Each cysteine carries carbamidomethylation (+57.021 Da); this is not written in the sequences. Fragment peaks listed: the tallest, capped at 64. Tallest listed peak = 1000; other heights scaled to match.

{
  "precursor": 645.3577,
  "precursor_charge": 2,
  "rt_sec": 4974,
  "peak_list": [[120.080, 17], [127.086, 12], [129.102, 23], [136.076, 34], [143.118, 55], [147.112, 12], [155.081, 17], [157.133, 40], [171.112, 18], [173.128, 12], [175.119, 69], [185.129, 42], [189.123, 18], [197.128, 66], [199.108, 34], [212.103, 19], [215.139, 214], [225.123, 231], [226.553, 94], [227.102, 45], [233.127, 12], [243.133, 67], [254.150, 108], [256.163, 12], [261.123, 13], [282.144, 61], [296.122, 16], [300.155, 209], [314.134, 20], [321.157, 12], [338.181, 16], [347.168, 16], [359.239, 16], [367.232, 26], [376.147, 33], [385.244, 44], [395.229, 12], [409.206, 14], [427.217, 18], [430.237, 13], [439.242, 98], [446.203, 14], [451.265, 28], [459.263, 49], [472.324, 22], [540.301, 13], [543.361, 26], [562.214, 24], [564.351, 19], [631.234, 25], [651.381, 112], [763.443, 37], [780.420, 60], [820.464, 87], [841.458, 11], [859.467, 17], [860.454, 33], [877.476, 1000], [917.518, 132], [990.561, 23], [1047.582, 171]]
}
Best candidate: ELGLPESILYR, 0.50 or ELGLPESIIYR, 0.50
Neutral mass: 1288.701 Da
Identified fragments, assuming the first: 877.476 -> y7; 225.123 -> b2-H2O; 215.139 -> a2; 300.155 -> b3; 1047.582 -> y9; 651.381 -> y5; 439.242 -> y7^2; 175.119 -> y1; 243.133 -> b2; 282.144 -> b3-H2O; 780.420 -> y6; 143.118 -> int LG-CO; 227.102 -> int PE; 199.108 -> int PE-CO; 136.076 -> immonium Y; 860.454 -> y7-NH3; 451.265 -> y3; 990.561 -> y8; 314.134 -> int PES; 564.351 -> y4; 171.112 -> int LG; 427.217 -> int LPES; 859.467 -> y7-H2O; 338.181 -> y2; 296.122 -> int PES-H2O; 540.301 -> int PESIL; 430.237 -> y7-H2O^2; 321.157 -> y2-NH3; 395.229 -> b4-H2O

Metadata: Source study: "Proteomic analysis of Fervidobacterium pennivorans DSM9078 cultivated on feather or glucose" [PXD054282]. Sample source (organism): Fervidobacterium pennivorans DSM 9078. Conditions of this sample: strain: DSM 9078; genome: CP003260. Cleaved with trypsin. Instrument of acquisition: Orbitrap Exploris 480.